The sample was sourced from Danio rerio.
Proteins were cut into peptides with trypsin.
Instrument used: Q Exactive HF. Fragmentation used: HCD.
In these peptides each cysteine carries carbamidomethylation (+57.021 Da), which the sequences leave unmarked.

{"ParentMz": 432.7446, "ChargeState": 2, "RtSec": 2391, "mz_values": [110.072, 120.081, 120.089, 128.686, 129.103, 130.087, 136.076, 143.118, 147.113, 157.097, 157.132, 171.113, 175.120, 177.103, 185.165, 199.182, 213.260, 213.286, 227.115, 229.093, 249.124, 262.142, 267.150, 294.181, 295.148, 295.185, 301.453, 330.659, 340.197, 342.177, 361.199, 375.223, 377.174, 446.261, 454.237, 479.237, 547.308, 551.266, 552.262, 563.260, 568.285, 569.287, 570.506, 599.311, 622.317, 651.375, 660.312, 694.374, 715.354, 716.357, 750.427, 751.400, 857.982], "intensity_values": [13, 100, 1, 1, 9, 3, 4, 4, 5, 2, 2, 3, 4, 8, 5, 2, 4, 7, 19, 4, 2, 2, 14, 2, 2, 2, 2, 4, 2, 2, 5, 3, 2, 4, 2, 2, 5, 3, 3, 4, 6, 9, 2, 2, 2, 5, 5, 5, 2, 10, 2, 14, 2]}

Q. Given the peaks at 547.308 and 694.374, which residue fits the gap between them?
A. Here the gap is 147.066, a match for phenylalanine (F) with its residue mass of 147.068.

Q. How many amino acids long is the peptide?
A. It contains 8 residues.

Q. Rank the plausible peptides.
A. LGFTALDK
Reliability: secure
Alternative assignments: n/a

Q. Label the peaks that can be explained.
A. 120.081 -> imm. F, 751.400 -> y7, 129.103 -> y1-18, 547.308 -> y5, 694.374 -> y6, 147.113 -> y1, 143.118 -> a2, 446.261 -> y4, 375.223 -> y3, 130.087 -> y1-17, 171.113 -> b2, 262.142 -> y2, 249.124 -> internal-FT

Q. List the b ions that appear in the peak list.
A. b2.